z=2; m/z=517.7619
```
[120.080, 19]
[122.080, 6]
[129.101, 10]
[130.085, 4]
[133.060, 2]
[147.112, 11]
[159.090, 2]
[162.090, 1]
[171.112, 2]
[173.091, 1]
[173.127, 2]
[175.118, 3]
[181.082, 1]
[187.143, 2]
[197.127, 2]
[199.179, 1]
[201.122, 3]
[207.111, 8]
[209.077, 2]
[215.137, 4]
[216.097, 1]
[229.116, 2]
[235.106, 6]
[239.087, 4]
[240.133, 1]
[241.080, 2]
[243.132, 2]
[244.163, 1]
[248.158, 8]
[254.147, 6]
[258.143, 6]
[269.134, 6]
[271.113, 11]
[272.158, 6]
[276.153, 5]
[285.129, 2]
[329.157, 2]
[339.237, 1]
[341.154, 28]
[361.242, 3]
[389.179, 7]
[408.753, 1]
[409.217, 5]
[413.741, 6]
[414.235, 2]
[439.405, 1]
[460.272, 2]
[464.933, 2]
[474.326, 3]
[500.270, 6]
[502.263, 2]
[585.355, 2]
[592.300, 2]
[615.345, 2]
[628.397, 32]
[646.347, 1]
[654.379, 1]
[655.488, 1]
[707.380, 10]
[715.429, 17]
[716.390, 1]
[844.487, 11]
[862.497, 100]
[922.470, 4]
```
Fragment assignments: {"147.112": "y1", "276.153": "y2", "646.347": "y5", "389.179": "b3", "129.101": "y1-18", "130.085": "y1-17", "258.143": "y2-18", "500.270": "y4-17"}
Proposed sequence: KMEEQLEK
Assignment confidence: good
Modifications: none; Molecular formula: C43H75N11O16S; Calculated monoisotopic mass: 1033.5114 Da; Precursor error: -2.1 ppm; Intensity explained: 12%; Bond coverage: 3 of 7; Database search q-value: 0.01

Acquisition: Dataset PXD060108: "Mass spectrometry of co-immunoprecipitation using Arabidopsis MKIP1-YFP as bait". Species: Arabidopsis thaliana. Digestion enzyme: trypsin. Acquisition instrument: Q Exactive. Fragments with a clear isotope pattern were recalculated as singly charged ions.